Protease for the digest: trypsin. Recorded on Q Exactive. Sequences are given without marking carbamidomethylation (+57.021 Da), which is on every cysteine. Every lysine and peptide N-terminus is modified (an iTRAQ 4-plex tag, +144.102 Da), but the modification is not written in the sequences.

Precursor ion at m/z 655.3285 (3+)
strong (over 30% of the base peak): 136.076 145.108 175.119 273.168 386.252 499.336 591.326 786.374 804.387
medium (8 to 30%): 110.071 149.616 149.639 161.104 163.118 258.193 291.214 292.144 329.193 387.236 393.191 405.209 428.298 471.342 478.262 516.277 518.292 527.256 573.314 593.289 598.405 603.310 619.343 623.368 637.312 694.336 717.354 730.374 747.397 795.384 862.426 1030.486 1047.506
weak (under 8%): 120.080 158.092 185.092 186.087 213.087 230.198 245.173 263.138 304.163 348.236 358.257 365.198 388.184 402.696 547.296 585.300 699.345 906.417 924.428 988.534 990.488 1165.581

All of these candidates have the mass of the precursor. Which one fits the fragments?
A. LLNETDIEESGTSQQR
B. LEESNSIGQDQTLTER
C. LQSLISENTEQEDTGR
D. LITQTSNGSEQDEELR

Pick B, LEESNSIGQDQTLTER.

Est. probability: 99%
Peak labels: 145.108 (tag ion), 158.092 (y1-NH3), 175.119 (y1), 230.198 (a1), 258.193 (b1), 304.163 (y2), 365.198 (y6-H2O^2), 387.236 (b2), 388.184 (y3-NH3), 405.209 (y3), 516.277 (b3), 518.292 (y4), 585.300 (b4-H2O), 603.310 (b4), 619.343 (y5), 699.345 (b5-H2O), 717.354 (b5), 730.374 (y6-NH3), 747.397 (y6), 786.374 (b6-H2O), 804.387 (b6), 862.426 (y7), 990.488 (y8), 1030.486 (y9-NH3), 1047.506 (y9)